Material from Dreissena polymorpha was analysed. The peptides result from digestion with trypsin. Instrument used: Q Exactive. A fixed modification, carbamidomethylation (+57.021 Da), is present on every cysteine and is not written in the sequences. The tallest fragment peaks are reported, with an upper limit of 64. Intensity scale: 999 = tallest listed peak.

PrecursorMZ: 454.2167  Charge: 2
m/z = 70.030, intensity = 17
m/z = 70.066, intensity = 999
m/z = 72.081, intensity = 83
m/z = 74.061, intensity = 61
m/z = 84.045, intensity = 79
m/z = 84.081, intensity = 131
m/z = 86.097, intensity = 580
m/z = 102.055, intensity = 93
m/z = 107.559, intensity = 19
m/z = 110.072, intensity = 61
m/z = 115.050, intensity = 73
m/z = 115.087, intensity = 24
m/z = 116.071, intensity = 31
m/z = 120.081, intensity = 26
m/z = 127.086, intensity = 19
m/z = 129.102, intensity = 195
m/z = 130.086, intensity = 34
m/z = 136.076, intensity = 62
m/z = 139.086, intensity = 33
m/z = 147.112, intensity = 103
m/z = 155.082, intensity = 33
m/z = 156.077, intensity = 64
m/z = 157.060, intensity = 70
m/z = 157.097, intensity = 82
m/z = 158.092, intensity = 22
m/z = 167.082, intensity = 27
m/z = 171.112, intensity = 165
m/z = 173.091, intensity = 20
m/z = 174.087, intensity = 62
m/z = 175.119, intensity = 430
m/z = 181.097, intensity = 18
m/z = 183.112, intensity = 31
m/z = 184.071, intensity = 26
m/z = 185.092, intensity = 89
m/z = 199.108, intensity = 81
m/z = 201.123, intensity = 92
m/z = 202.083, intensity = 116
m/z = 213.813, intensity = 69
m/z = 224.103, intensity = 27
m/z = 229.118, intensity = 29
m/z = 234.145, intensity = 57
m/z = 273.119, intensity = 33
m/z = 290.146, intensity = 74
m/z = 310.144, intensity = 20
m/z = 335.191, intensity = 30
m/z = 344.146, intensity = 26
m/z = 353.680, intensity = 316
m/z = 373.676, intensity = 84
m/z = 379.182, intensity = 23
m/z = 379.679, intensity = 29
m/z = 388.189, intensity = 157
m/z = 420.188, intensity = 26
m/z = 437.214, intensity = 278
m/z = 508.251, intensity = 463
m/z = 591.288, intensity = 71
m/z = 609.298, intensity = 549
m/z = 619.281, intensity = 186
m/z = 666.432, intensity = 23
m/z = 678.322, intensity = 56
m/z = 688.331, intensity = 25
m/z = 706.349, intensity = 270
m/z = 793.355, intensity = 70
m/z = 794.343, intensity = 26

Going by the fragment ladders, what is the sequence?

A neutral mass of 906.419 Da follows from the precursor at m/z 454.2167 with charge 2+.

The y series is read from the C-terminus and starts from water plus a proton (19.018):
y1 175.119: +156.101 = R
y2 290.146: +115.027 = D
y3 437.214: +147.068 = F
y4 508.251: +71.037 = A
y5 609.298: +101.047 = T
y6 706.349: +97.051 = P
Between the last y ion and the whole peptide (MH+): 201.08 = a mass that would fit N + S

b series, read from the N-terminus, starting from a proton (1.007):
b 115.050: +114.043 = a gap consistent with N, or G + G
b 202.083: +87.033 = S

These singly charged ions give only part of the sequence: (114.043 Da)SPTAFDR.

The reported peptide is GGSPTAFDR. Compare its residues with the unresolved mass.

- GG: calculated 114.043, observed 114.043
The whole peptide comes to 906.420 Da, against 906.419 measured.

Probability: 0.99
What each peak is:
70.066 → immonium P
74.061 → immonium T
115.050 → b2
120.081 → immonium F
155.082 → TA-H2O internal
157.097 → SP-CO internal
158.092 → y1-NH3
167.082 → SP-H2O internal
171.112 → PT-CO internal
173.091 → TA internal
174.087 → a3
175.119 → y1
181.097 → PT-H2O internal
184.071 → b3-H2O
185.092 → SP internal
199.108 → PT internal
202.083 → b3
273.119 → y2-NH3
290.146 → y2
353.680 → y6++
388.189 → y7-H2O++
420.188 → y3-NH3
437.214 → y3
508.251 → y4
591.288 → y5-H2O
609.298 → y5
706.349 → y6